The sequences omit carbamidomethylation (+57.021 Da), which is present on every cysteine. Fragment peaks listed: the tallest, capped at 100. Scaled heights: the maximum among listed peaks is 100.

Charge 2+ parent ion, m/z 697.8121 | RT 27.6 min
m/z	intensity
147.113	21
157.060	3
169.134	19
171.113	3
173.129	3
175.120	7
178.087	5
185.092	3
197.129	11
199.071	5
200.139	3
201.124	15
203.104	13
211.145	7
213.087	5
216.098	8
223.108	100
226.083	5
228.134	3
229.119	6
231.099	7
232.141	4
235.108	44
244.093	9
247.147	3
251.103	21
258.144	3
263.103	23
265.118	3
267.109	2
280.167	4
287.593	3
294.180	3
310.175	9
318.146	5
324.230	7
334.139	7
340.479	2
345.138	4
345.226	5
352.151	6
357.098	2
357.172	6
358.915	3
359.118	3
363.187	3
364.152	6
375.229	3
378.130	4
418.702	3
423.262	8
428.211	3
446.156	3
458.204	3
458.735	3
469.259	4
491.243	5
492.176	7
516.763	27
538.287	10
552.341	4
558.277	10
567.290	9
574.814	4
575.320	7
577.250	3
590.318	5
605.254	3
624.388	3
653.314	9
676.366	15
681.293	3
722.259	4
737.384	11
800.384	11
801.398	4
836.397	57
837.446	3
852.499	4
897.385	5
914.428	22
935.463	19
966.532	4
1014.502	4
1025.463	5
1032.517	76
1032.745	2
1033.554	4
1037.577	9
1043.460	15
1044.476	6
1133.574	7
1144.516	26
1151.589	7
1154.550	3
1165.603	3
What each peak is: y(1) +K = 147.113 | y(2) +Y = 310.175 | y(3) +L = 423.262 | y(4) +D = 538.287 | y(5) +D = 653.314 | y(6) +F = 800.384 | y(7) +N = 914.428 | y(8) +E = 1043.460 | y(9) +T = 1144.516 | b(2) +SY = 251.103 | b(3) +T = 352.151 | y(8)-H2O = 1025.463 | b(3)-H2O = 334.139 | a(2) = 223.108 | int(TEN) = 345.138 | int(FDD) = 378.130 | int(NFDD) = 492.176
Peptide candidates:
1. SYTENFDDLYK [99%]
Mods: none; Calculated monoisotopic mass: 1393.6038 Da; Precursor error: +4.2 ppm; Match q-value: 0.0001; Measured neutral mass: 1393.610 Da; Stretches of unproven order: S1-Y2

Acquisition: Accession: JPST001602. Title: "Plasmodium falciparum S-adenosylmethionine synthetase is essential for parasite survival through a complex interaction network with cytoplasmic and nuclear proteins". Conditions of this sample: organism: Plasmodium falciparum; strain: NF54; extract: streptavidin pull-down of biotinylated proteins; method: nanoLC-MS/MS Orbitrap Exploris 480 DDA positive mode. Proteins were cut into peptides with trypsin. Spectra were acquired by HCD fragmentation.